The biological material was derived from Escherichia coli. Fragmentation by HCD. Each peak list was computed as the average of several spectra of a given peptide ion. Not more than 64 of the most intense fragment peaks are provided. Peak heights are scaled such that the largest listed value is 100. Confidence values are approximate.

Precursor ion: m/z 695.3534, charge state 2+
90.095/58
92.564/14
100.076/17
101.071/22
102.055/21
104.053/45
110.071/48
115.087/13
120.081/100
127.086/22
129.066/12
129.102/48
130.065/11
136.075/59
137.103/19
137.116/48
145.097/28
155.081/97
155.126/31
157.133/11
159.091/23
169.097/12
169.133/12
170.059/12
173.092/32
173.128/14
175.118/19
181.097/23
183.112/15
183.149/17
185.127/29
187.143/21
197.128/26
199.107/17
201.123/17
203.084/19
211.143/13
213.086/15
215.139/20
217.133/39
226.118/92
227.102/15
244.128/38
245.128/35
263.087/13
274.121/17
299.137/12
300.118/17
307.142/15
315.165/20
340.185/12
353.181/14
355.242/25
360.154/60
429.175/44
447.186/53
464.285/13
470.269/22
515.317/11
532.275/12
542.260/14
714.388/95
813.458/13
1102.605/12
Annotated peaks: y(1) = 155.126; y(3) = 355.242; y(4) = 470.269; y(6) = 714.388; y(7) = 813.458; b(2) = 173.092; b(3) = 244.128; b(4) = 315.165; y(1)-H2O = 137.116; b(2)-H2O = 155.081; b(3)-H2O = 226.118; a(2) = 145.097; int(AAM) = 274.121; int(PFD) = 360.154; int(PFDS) = 447.186; imm(M) = 104.053; imm(F) = 120.081
Leading candidate: ATAAMMVPFDSIK(+8), probability 99%
Mods: a heavy SILAC label on K13; Theoretical neutral mass: 1388.6923 Da; Matched intensity: 46%; Cleavages seen: 8 of 12; Protein match: Protein YdgH (ydgH, P76177); Location: 254-266